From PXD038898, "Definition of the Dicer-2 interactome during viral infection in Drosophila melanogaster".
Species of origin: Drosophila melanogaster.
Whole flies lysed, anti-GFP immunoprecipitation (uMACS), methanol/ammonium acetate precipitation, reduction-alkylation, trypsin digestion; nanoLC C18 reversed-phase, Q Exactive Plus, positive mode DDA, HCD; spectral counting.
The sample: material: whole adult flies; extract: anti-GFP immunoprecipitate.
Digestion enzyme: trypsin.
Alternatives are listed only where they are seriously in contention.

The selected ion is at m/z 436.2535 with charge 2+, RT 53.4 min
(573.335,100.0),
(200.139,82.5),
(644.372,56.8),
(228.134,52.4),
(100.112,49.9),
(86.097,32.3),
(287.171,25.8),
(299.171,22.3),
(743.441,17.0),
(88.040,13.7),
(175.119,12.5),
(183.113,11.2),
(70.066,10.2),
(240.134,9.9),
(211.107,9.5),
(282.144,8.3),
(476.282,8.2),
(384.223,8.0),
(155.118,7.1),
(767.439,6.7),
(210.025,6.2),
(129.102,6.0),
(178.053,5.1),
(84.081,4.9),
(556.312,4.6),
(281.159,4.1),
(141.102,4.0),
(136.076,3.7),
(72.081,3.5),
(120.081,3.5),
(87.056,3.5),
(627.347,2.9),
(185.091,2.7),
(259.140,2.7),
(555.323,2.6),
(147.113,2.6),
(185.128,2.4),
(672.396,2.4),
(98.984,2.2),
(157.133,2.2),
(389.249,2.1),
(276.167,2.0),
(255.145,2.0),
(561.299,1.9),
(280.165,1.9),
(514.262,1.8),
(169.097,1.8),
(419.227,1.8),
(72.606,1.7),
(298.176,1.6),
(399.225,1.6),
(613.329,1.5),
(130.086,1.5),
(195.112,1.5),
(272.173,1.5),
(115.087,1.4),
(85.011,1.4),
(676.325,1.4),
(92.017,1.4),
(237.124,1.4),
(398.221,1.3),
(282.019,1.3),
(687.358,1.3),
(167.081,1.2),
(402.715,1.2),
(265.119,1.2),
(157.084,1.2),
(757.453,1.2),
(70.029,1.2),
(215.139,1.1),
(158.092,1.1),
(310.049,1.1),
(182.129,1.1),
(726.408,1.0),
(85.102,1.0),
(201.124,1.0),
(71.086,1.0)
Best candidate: NLAPSITR (99%)
Molecular formula: C37H66N12O12
Calculated monoisotopic mass: 870.4923 Da
Precursor mass error: +0.2 ppm
Share of listed intensity explained: 72%
Matched peaks: {"70.066": "Imm-P", "86.097": "Imm-L/I", "87.056": "a1", "141.102": "int. AP-CO", "157.133": "int. LA-CO", "158.092": "y1-NH3", "167.081": "int. PS-H2O", "169.097": "int. AP", "175.119": "y1", "183.113": "int. SI-H2O", "185.091": "int. PS", "185.128": "int. LA", "200.139": "a2", "201.124": "int. SI", "211.107": "b2-NH3", "215.139": "int. IT", "228.134": "b2", "259.140": "y2-NH3", "276.167": "y2", "280.165": "int. PSI-H2O", "281.159": "b3-H2O", "282.144": "b3-NH3", "287.171": "y5^2+", "298.176": "int. PSI", "299.171": "b3", "389.249": "y3", "399.225": "int. PSIT", "476.282": "y4", "555.323": "y5-H2O", "556.312": "y5-NH3", "573.335": "y5", "627.347": "y6-NH3", "644.372": "y6", "757.453": "y7"}